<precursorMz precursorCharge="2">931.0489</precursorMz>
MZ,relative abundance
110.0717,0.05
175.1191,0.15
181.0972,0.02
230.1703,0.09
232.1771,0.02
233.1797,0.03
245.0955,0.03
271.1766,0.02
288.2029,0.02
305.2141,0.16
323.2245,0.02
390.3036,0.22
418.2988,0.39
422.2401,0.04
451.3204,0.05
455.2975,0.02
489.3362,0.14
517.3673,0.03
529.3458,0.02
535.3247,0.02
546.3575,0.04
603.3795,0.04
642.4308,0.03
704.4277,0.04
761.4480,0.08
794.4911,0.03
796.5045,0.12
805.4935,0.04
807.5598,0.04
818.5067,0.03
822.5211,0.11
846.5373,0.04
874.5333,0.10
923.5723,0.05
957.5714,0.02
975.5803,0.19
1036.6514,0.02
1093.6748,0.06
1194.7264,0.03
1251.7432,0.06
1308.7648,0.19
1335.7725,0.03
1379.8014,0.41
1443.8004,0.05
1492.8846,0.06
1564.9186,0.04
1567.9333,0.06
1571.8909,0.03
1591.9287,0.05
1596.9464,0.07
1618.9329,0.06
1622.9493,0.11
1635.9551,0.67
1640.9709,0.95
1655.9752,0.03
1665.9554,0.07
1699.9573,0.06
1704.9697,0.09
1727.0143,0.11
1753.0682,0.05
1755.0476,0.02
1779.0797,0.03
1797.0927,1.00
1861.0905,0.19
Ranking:
1. [TMTpro]-IAGGTGITPM[Oxidation]LQLIR - 90%
2. [TMTpro]-IAGGTGITP[Oxidation]MLQLIR - 10%
Localization is not certain.
PTMs: a TMTpro tag on the N-terminus and oxidation on M10; Chemical formula: C76[13C]7H146N20[15N]2O23S; Matched intensity: 40%; Cleavage: one end was not made by the enzyme
Labelled peaks for the leading candidate: 175.1191 is y1; 288.2029 is y2; 529.3458 is y4; 642.4308 is y5; 1443.8004 is y14; 418.2988 is b1; 489.3362 is b2; 546.3575 is b3; 603.3795 is b4; 704.4277 is b5; 761.4480 is b6; 874.5333 is b7; 975.5803 is b8; 271.1766 is y2-NH3; 822.5211 is y7-CH4SO; 923.5723 is y8-CH4SO; 1036.6514 is y9-CH4SO; 1093.6748 is y10-CH4SO; 1194.7264 is y11-CH4SO; 1251.7432 is y12-CH4SO; 1308.7648 is y13-CH4SO; 1379.8014 is y14-CH4SO; 957.5714 is b8-H2O; 390.3036 is a1; 846.5373 is a7; 1861.0905 is parent; 305.2141 is intact tag

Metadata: The material is from Homo sapiens. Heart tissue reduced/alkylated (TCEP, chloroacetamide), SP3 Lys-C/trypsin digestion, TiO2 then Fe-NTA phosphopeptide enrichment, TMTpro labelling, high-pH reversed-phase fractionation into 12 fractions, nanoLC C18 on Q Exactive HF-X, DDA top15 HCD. Peptides were generated by digestion with trypsin. Instrument = Q Exactive HF-X. Processing: isotope clusters collapsed and converted to charge 1; other peaks left as measured.